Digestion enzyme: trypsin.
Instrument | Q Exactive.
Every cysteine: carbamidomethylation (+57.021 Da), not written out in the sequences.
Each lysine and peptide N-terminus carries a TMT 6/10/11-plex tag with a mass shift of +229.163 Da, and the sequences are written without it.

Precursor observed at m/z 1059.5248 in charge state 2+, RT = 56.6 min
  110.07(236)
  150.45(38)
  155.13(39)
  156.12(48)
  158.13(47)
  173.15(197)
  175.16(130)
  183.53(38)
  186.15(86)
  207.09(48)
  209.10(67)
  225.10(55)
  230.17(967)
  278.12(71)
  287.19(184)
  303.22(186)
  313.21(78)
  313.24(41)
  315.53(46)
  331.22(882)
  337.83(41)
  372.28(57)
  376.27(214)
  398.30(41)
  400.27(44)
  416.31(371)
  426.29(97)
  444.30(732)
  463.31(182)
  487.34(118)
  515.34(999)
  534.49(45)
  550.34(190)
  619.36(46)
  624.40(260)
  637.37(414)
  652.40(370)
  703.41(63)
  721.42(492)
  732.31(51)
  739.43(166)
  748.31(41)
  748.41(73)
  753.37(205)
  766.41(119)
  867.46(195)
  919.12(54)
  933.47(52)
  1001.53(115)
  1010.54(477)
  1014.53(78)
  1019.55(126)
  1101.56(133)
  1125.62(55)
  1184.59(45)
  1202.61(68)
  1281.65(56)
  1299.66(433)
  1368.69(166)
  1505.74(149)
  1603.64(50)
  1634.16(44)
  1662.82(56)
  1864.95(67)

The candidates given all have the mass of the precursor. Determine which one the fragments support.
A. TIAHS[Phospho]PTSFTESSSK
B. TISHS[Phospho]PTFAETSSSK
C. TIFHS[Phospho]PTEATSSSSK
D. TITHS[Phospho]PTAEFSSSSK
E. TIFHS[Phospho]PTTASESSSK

A, which is TIAHS[Phospho]PTSFTESSSK. The matched b and y ions number 14 for A, 7 for B, 6 for C, 6 for D and 7 for E.

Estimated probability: 95%
Fragment annotation:
y1	376.27
y2	463.31
y3	550.34
y4	637.37
y5	766.41
y6	867.46
y7	1014.53
y8	1101.56
y9	1202.61
y10	1299.66
b1	331.22
b2	444.30
b3	515.34
b4	652.40
y4-18	619.36
y5-18	748.41
y9-18	1184.59
y10-18	1281.65
y11-98	1368.69
y12-98	1505.74
y12-98^2	753.37
b2-18	426.29
b5-98	721.42
a1	303.22
a2	416.31
a3	487.34
a4	624.40
prec-98^2	1010.54
int AH	209.10
immonium H	110.07
whole tag	230.17